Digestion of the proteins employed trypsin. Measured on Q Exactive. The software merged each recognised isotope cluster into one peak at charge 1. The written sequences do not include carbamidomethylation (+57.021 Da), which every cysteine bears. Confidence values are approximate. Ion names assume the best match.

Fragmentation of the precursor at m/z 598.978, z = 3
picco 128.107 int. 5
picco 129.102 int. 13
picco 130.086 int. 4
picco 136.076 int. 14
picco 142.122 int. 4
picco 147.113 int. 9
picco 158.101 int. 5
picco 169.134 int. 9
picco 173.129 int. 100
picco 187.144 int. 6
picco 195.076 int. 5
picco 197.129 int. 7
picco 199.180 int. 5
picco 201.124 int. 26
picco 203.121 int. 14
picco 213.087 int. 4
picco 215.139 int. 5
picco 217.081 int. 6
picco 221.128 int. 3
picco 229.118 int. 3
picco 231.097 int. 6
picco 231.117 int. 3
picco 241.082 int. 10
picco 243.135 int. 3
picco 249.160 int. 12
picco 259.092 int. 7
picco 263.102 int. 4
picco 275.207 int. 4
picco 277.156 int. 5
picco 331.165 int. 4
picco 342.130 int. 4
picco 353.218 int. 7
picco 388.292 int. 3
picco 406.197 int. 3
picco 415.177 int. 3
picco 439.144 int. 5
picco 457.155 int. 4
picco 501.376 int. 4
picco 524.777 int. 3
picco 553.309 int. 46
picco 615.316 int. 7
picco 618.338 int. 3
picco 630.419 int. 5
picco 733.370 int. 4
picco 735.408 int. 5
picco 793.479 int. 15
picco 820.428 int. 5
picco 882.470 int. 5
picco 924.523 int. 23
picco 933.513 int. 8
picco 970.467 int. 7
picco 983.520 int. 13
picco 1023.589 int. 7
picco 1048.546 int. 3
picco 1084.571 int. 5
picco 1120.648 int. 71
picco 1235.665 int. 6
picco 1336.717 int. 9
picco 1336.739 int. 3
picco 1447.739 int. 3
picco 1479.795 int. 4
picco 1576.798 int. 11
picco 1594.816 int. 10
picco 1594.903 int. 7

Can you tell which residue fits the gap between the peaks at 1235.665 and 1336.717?
The residue matching the gap of 101.052 is threonine (T), residue mass 101.048.

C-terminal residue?
Lysine, K.

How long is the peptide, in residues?
The peptide has 15 residues.

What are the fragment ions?
y1-H2O 129.102 | y1-NH3 130.086 | Imm-Y 136.076 | y1 147.113 | internal PV-CO 169.134 | a2 173.129 | internal PV 197.129 | b2 201.124 | internal VM-CO 203.121 | internal DP 213.087 | internal LE-CO 215.139 | internal TD 217.081 | internal ET 231.097 | internal VM 231.117 | internal EE-H2O 241.082 | internal LE 243.135 | internal EE 259.092 | y2 275.207 | y3 388.292 | internal YEI 406.197 | y4 501.376 | y10^2 618.338 | y5 630.419 | y6 793.479 | y7 924.523 | y8 1023.589 | y9 1120.648 | y10 1235.665 | y11 1336.717 | y12-H2O 1447.739 | y13-H2O 1576.798 | y13 1594.816

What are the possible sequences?
SLEETDPVMYEILKK - 99%

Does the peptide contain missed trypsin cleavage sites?
missed=1; after K14.

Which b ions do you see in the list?
b2.